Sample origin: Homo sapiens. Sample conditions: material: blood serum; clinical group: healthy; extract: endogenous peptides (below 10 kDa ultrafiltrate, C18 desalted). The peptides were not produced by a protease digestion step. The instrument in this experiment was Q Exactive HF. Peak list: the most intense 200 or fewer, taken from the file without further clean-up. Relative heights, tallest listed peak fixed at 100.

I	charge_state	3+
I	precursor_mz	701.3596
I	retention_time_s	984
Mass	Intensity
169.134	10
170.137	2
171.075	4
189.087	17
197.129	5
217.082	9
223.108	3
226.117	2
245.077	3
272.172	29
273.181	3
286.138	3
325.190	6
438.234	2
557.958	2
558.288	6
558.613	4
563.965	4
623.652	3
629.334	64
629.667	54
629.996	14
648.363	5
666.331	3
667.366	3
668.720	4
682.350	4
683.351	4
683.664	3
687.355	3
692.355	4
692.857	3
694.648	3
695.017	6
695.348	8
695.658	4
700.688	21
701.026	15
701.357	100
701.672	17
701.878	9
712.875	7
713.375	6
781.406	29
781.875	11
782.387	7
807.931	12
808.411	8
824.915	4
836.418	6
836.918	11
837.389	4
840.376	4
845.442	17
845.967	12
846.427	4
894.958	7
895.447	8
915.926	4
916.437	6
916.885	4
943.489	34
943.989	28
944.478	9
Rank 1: SEPVQHEESIRKPSPEPR
Match confidence: highly likely
Could also be: none close
Formula: C89H144N28O31; Calculated monoisotopic mass: 2101.0552 Da; Precursor mass error: +0.8 ppm; Matched intensity: 72%; Backbone bonds with an ion: 8 of 17; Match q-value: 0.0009; Protein: Tight junction protein 2 (TJP2, Q9UDY2); Residues: 953-970; Order not fixed by the main ion series: S1-E2, E8-K12, P13-E16, P17-R18
Ions assigned: 701.357 = precursor^3 | 629.334 = y16^3 | 629.667 = y16^3 M+1 | 943.489 = y16^2 | 781.406 = y13^2 | 272.172 = y2 | 943.989 = y16^2 M+1 | 845.442 = y14^2 | 189.087 = a2 | 629.996 = y16^3 M+2 | 836.918 = y14-17^2 | 169.134 = internal PV-28 | 217.082 = b2 | 944.478 = y16^2 M+2 | 695.348 = precursor-18^3 | 895.447 = y15^2 M+1 | 712.875 = y12^2 | 894.958 = y15^2 | 325.190 = internal PVQ | 836.418 = y14-18^2 | 916.437 = b16^2 M+1 | 713.375 = y12^2 M+1 | 197.129 = internal PV | 648.363 = y11^2 | 695.658 = precursor-17^3 | 915.926 = b16^2 | 682.350 = y6 | 273.181 = y2 M+1 | 286.138 = a3 | 170.137 = internal PV-28 M+1